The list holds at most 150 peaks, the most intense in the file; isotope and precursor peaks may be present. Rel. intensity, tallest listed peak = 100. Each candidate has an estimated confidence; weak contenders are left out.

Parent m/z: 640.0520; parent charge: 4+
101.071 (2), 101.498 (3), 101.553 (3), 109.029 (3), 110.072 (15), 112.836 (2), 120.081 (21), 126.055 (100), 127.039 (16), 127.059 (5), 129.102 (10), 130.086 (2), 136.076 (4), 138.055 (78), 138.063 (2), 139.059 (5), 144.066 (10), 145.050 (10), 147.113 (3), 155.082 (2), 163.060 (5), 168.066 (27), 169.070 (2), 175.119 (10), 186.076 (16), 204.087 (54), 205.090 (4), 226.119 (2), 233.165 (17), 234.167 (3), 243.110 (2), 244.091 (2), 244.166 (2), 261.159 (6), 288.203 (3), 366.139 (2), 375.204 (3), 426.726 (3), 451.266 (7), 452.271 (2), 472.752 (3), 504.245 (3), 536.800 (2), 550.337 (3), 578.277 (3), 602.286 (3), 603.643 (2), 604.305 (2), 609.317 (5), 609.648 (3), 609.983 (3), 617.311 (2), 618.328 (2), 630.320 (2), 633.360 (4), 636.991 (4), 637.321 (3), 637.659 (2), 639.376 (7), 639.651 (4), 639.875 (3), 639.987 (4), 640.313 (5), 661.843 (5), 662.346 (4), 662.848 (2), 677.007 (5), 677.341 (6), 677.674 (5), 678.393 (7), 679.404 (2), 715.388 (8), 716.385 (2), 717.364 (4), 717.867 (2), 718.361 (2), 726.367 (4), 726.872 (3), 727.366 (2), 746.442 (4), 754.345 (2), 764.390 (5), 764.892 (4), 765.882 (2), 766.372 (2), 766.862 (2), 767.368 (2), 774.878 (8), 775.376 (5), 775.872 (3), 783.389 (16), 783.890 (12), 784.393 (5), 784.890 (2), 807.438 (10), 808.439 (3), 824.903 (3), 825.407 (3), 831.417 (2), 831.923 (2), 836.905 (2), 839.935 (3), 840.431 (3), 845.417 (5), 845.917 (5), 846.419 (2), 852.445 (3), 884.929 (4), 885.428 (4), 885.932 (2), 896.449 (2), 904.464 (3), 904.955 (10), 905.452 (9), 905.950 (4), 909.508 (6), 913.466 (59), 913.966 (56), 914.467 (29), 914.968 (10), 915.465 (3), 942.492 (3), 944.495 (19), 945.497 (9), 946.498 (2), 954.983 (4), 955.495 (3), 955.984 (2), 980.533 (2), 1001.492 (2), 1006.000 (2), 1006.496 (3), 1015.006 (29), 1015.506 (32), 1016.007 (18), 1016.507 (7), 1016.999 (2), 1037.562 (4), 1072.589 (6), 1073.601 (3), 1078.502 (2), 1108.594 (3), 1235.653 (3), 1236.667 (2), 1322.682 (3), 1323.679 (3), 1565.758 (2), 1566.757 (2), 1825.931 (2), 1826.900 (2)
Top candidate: FLN[Glycan:HexNAc2Hex2]ESYKHEQVYIR selected as M+1, probability 90%
Modified residues: an N-glycan of composition HexNAc2Hex2 on N3
Explained intensity: 67%
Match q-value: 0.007
Protein match: Prostatic acid phosphatase (ACP3, P15309)
Protein positions: 92-105
Protein's organism: Homo sapiens
Order taken from the database: none
Assignments:
101.07  Imm-Q
110.07  Imm-H
120.08  Imm-F
136.08  Imm-Y
138.06  HexNAc fragment oxonium
139.06  HexNAc fragment oxonium 13C
144.07  HexNAc fragment oxonium
168.07  HexNAc-2H2O oxonium
169.07  HexNAc-2H2O oxonium 13C
175.12  y(1)
186.08  HexNAc-H2O oxonium
204.09  HexNAc oxonium
205.09  HexNAc oxonium 13C
233.17  a(2)
234.17  a(2) 13C
244.09  internal NE
261.16  b(2)
288.20  y(2)
366.14  HexHexNAc oxonium
375.20  b(3)
451.27  y(3)
452.27  y(3) 13C
472.75  y(7)²⁺
504.25  b(4)
536.80  y(8)²⁺
550.34  y(4)
609.32  y(9)-H2O²⁺
618.33  y(9)²⁺
661.84  y(10)²⁺
662.35  y(10)²⁺ 13C
662.85  y(10)²⁺ 13C2
677.01  Y1³⁺
677.34  Y1³⁺ 13C
677.67  Y1³⁺ 13C2
678.39  y(5)
717.36  y(11)-H2O²⁺
717.87  y(11)-H2O²⁺ 13C
726.37  y(11)²⁺
726.87  y(11)²⁺ 13C
754.35  b(6)
774.88  y(12)-NH3²⁺
775.38  y(12)-NH3²⁺ 13C
775.87  y(12)-NH3²⁺ 13C2
783.39  y(12)²⁺
783.89  y(12)²⁺ 13C
784.39  y(12)²⁺ 13C2
784.89  y(12)²⁺ 13C3
807.44  y(6)
808.44  y(6) 13C
831.42  y(13)-NH3²⁺
831.92  y(13)-NH3²⁺ 13C
839.94  y(13)²⁺
840.43  y(13)²⁺ 13C
913.47  Y0²⁺
913.97  Y0²⁺ 13C
914.47  Y0²⁺ 13C2
914.97  Y0²⁺ 13C3
944.50  y(7)
945.50  y(7) 13C
946.50  y(7) 13C2
1001.49  b(8)-H2O
1015.01  Y1²⁺
1015.51  Y1²⁺ 13C
1016.01  Y1²⁺ 13C2
1016.51  Y1²⁺ 13C3
1072.59  y(8)
1073.60  y(8) 13C
1235.65  y(9)
1236.67  y(9) 13C
1322.68  y(10)
1323.68  y(10) 13C
1565.76  y(12)
1566.76  y(12) 13C
1825.93  Y0

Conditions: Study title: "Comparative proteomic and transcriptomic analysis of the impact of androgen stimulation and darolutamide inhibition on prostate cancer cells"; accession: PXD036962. The sample originates from Homo sapiens. Experimental condition: strain: VCaP; material: prostate cancer cell line. The sample was digested using trypsin. The peptide ions were fragmented by HCD; the mass spectrometer was Q Exactive Plus.